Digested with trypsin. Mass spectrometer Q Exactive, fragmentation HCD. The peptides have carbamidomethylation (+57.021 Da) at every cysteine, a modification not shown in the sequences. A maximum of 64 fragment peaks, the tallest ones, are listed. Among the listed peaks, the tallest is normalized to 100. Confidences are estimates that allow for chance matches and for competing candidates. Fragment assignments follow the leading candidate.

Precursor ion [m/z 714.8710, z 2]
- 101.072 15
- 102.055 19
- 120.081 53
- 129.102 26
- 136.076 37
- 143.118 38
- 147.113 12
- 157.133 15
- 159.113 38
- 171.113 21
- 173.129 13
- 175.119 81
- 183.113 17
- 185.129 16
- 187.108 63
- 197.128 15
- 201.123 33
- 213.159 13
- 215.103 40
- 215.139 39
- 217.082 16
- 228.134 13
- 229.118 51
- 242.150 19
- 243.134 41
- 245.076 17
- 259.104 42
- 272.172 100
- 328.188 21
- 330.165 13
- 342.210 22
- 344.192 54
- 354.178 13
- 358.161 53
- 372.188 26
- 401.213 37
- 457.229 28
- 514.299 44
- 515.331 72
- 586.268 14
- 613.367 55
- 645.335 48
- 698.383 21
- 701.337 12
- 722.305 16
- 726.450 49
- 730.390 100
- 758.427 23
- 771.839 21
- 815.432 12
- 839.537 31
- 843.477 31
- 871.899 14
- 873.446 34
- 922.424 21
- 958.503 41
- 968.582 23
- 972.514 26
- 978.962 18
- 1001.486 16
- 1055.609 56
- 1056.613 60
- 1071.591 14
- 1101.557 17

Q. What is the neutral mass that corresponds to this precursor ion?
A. Multiplying (m/z − 1.00728) by 2 gives a neutral mass of 1427.727 Da.

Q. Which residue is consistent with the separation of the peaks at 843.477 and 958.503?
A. The two peaks differ by 115.026; this matches aspartate (D), residue mass 115.027.

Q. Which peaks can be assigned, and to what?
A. 175.12 -> y1, 730.39 -> y6, 843.48 -> y7, 958.50 -> y8, 1071.59 -> y9, 229.12 -> b2, 358.16 -> b3, 586.27 -> b5, 372.19 -> y3-NH3, 201.12 -> a2, 330.17 -> a3, 102.06 -> imm(E)

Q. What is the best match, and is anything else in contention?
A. {"LDELDLPLMVDR": "secure"}
Likely co-fragmented peptide: SGGGLSELLVLEPR, charge 2, m/z 713.90; its peaks: 259.10 -> b4, 272.17 -> y2, 401.21 -> y3, 514.30 -> y4, 613.37 -> y5, 726.45 -> y6, 839.54 -> y7, 968.58 -> y8, 1055.61 -> y9